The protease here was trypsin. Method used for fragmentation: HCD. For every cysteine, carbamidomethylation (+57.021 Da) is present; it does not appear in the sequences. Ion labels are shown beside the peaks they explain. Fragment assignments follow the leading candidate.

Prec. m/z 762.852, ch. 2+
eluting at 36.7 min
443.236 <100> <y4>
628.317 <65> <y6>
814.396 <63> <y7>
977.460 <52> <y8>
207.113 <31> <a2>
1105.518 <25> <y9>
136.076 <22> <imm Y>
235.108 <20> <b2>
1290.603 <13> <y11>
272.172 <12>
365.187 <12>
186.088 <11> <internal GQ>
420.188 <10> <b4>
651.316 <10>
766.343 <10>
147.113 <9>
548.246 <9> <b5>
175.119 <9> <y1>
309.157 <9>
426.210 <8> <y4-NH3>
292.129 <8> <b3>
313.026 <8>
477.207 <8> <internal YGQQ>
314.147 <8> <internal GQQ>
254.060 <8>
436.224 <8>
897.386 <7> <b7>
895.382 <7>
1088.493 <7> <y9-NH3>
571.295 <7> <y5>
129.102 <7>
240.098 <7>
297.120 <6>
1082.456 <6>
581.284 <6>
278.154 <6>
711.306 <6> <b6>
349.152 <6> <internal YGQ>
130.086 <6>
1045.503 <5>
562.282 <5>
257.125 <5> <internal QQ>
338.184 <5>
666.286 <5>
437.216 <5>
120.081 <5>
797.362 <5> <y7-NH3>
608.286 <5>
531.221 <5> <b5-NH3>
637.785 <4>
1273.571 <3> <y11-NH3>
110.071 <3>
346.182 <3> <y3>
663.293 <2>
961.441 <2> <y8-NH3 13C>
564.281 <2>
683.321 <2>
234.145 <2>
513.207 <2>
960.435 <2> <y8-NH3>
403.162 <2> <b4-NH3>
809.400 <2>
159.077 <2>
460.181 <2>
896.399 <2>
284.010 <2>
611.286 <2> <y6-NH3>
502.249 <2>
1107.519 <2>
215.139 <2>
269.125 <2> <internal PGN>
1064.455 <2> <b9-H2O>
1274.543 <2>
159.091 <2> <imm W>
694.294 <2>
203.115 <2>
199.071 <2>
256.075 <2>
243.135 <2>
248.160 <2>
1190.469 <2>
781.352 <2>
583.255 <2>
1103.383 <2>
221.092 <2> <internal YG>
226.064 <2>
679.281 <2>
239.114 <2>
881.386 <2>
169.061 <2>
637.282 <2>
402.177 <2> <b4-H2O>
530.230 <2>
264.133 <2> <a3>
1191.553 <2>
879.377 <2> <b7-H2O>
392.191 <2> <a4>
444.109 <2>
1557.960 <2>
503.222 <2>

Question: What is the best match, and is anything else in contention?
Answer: AYGQQYWGQPGNR, high

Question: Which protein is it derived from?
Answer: Heterogeneous nuclear ribonucleoprotein U-like protein 2 (HNRNPUL2, Q1KMD3), residues 672 to 684.